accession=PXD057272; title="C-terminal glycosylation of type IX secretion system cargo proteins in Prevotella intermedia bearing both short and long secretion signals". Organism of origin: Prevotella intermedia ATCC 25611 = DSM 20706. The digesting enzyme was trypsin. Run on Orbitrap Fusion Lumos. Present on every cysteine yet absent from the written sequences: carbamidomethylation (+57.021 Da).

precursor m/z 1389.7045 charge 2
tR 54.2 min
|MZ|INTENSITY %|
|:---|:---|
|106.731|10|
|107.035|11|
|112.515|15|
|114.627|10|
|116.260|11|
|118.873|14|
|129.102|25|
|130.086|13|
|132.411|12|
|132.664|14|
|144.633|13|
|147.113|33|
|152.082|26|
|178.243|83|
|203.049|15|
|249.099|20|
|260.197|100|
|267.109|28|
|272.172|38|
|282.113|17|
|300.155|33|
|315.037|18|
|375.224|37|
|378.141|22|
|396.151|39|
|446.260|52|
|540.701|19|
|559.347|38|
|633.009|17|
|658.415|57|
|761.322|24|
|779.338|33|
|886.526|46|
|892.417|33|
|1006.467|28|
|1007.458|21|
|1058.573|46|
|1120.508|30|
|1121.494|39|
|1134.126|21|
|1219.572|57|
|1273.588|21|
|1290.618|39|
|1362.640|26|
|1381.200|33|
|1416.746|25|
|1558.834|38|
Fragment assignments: -
Hits: no confident match